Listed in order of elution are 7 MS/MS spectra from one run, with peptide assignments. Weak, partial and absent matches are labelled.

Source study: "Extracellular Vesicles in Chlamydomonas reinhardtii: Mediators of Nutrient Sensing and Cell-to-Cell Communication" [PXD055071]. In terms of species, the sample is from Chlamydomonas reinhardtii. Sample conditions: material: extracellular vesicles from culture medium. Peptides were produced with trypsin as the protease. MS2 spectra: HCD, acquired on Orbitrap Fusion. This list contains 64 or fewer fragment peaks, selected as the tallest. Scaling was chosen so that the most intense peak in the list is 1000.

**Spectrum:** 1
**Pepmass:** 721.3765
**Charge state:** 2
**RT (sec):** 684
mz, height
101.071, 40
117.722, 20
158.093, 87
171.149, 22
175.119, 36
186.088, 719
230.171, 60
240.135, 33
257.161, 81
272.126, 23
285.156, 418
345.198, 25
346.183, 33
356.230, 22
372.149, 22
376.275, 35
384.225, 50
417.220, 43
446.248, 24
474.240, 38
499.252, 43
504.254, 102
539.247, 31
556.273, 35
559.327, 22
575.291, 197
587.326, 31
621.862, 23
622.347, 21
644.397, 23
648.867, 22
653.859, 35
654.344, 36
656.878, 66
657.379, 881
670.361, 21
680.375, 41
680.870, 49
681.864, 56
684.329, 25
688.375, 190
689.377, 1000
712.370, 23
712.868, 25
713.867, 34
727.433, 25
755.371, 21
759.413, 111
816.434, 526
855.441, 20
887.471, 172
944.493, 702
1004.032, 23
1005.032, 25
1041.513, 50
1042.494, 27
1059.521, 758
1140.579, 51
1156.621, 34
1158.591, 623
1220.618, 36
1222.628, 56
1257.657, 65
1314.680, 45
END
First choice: unassigned

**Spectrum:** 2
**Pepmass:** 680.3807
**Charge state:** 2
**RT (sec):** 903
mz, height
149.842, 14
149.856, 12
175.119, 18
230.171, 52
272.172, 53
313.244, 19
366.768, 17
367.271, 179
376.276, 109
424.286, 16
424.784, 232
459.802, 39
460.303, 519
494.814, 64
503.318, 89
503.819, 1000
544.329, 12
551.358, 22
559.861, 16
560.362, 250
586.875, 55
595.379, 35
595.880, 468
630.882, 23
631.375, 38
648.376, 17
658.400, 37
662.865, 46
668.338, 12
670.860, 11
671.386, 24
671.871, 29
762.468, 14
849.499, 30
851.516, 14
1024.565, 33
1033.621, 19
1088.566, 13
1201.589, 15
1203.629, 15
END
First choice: not identified

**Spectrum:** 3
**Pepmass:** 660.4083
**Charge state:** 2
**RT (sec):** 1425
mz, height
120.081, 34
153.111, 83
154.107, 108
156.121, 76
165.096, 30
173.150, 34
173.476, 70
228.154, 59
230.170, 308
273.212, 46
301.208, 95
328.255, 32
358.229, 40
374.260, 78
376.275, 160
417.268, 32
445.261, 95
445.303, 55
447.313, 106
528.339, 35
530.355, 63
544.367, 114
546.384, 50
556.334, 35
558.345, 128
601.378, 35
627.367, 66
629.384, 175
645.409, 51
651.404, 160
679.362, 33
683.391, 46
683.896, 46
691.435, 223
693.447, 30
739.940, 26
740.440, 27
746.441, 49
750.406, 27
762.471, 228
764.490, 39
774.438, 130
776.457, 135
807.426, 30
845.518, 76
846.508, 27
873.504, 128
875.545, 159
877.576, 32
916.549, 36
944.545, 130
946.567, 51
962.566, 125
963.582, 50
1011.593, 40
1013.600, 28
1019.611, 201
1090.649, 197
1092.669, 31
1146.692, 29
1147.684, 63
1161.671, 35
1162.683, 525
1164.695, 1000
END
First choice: [TMT6plex]-AGGIVM[Oxidation]AVK[TMT6plex] [0.30]; [TMT6plex]-AGGIVM[Oxidation]VAK[TMT6plex] [0.05]
Two adjacent residues could be the other way round.
Ions assigned for the first candidate: 230.170 = tag ion, 273.212 = a1, 301.208 = b1, 358.229 = b2, 376.275 = y1, 528.339 = b4, 546.384 = y3, 651.404 = precursor-H2O(2+), 746.441 = a6, 774.438 = b6, 916.549 = a8, 944.545 = b8, 1019.611 = y8

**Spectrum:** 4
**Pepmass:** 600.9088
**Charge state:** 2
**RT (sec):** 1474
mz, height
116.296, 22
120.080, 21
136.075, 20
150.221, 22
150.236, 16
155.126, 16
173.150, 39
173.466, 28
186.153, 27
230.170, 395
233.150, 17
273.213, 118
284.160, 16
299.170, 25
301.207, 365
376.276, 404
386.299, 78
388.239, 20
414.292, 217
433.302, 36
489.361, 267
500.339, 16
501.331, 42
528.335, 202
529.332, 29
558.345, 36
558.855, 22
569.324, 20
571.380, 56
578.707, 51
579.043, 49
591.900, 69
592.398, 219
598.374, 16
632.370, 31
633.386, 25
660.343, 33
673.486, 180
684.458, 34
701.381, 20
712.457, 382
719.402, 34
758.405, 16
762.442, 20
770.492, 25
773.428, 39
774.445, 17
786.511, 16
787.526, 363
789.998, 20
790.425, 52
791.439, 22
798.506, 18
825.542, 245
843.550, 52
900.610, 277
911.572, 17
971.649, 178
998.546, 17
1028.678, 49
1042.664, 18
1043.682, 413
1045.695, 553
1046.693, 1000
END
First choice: [TMT6plex]-AINALIK[TMT6plex] [0.50]
Ions assigned: 230.170 = tag ion, 273.213 = a1, 299.170 = int. INA, 301.207 = b1, 376.276 = y1, 386.299 = a2, 414.292 = b2, 489.361 = y2, 500.339 = a3, 528.335 = b3, 591.900 = precursor-H2O(2+), 592.398 = precursor-NH3(2+), 673.486 = y4, 684.458 = a5, 712.457 = b5, 770.492 = y5-NH3, 787.526 = y5, 825.542 = b6, 900.610 = y6

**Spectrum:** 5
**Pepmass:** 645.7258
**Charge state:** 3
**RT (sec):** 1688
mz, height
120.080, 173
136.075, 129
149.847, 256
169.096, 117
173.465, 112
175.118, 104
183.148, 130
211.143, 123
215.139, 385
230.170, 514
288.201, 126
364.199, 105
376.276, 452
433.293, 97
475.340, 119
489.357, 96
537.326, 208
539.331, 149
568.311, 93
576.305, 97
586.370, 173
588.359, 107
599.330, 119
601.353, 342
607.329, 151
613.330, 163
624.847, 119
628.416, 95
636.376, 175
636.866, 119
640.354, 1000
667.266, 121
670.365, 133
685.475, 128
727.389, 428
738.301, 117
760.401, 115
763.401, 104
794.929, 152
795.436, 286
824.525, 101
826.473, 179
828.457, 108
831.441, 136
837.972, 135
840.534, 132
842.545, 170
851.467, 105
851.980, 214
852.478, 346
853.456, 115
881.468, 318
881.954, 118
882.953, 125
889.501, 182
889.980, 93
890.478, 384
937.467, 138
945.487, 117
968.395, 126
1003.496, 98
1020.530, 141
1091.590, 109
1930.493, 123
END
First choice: no reliable match

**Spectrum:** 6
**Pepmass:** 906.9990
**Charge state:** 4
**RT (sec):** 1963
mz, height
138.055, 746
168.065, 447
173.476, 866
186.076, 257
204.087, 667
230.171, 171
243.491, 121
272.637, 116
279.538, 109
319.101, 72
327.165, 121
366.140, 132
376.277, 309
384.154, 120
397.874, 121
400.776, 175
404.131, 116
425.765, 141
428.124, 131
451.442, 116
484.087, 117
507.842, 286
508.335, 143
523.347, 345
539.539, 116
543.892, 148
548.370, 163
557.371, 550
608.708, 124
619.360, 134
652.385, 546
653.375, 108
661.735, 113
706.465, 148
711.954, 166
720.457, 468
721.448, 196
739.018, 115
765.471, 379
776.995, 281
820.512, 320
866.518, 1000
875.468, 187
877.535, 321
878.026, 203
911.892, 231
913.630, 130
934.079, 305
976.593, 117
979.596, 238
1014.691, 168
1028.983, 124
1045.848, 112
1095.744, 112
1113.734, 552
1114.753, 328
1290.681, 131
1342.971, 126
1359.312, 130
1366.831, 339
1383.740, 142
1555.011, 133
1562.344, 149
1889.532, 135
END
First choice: unidentified

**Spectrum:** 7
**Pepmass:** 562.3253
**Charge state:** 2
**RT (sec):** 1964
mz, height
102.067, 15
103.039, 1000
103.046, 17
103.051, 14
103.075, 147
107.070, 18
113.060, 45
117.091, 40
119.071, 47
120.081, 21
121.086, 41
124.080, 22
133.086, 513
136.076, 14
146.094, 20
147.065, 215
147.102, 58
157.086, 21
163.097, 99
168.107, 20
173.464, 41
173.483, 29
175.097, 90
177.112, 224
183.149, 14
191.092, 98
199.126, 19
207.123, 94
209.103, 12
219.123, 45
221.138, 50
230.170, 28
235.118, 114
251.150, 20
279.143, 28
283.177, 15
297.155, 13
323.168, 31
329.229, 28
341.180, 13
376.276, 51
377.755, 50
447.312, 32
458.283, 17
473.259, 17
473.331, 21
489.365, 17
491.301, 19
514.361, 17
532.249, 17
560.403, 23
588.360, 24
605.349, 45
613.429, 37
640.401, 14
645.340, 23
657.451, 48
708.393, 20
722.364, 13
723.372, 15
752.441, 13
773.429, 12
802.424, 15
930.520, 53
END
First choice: not identified